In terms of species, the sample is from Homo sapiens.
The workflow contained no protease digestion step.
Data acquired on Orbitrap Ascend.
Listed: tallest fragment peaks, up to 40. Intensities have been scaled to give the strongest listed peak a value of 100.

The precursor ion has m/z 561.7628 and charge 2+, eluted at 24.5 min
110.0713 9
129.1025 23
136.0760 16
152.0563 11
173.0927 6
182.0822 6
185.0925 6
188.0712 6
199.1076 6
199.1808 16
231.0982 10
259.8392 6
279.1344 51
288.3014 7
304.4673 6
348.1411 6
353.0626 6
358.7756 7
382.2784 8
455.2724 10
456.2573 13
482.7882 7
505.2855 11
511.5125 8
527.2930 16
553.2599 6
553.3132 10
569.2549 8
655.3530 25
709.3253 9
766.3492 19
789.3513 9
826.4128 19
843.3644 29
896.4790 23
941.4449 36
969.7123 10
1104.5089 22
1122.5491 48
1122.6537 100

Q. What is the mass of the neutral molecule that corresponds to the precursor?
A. Neutral mass: 1121.511 Da; formula: (m/z − 1.00728) × 2.

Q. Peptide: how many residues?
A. Length: 10 residues.

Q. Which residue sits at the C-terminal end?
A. Y (tyrosine).

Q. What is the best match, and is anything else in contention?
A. REVAAQGNDY [high, 99%]

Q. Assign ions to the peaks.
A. 136.0760 Y immonium, 182.0822 y1, 456.2573 b4, 527.2930 b5, 655.3530 b6, 826.4128 b8, 941.4449 b9

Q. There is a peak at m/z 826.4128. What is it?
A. At m/z 826.4128 the ion is b8, which denotes the first 8 residues (REVAAQGN), charge 1+.